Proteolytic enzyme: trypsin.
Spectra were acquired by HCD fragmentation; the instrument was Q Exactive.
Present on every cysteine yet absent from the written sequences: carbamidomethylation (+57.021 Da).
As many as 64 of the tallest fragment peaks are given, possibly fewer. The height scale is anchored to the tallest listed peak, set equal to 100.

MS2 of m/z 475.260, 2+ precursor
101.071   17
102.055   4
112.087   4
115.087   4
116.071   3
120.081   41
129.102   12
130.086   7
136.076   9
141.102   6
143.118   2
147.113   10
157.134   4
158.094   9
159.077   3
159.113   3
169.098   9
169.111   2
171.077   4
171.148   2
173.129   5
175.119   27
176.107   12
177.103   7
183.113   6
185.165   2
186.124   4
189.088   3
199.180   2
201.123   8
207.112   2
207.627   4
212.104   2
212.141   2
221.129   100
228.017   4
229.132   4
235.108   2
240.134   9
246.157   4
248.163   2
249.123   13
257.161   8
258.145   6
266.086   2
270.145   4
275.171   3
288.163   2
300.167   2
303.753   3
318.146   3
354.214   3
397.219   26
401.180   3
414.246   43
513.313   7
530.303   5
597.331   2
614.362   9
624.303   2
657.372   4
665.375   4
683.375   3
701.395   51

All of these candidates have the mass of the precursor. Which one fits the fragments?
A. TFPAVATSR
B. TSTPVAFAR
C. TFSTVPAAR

C
Matched b and y ions per candidate: 3 for A, 3 for B and 9 for C.

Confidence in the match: 0.99
Fragment assignments: 112.087 -> immonium R-NH3, 120.081 -> immonium F, 141.102 -> int(PA-CO), 158.094 -> y1-NH3, 169.098 -> int(PA), 171.077 -> int(ST-H2O), 173.129 -> int(TV-CO), 175.119 -> y1, 183.113 -> int(TV-H2O), 189.088 -> int(ST), 201.123 -> int(TV), 207.112 -> int(FS-CO), 207.627 -> y4(2+), 221.129 -> a2, 229.132 -> y2-NH3, 235.108 -> int(FS), 240.134 -> int(PAA), 246.157 -> y2, 249.123 -> b2, 257.161 -> y5(2+), 300.167 -> y3-NH3, 318.146 -> b3-H2O, 397.219 -> y4-NH3, 414.246 -> y4, 513.313 -> y5, 597.331 -> y6-NH3, 614.362 -> y6, 701.395 -> y7